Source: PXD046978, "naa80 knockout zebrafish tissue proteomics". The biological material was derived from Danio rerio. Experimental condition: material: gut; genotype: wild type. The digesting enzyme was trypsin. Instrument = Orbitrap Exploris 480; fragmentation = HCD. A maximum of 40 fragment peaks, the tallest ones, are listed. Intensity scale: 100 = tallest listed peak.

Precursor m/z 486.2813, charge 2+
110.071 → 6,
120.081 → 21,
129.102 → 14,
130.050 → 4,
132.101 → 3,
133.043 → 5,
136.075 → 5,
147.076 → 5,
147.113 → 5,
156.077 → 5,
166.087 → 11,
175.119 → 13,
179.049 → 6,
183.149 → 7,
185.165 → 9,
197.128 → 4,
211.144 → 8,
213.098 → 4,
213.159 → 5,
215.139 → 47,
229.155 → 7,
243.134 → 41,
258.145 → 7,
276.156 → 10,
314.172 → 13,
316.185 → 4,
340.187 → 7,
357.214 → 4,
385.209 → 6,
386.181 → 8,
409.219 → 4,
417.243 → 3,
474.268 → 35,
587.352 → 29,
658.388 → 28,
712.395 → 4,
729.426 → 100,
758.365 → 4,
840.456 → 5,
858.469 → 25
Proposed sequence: LEAALGLER (confidence 99%)
Calculated monoisotopic mass: 970.5447 Da | Error: +3.4 ppm | Matched intensity: 67% | Backbone bonds with an ion: 7 of 8 | Cleavage: one end was not made by the enzyme
Peak assignments: 175.119: y1, 215.139: a2, 243.134: b2, 314.172: b3, 357.214: a4, 385.209: b4, 417.243: y3, 474.268: y4, 587.352: y5, 658.388: y6, 712.395: y7-NH3, 729.426: y7, 840.456: y8-H2O, 858.469: y8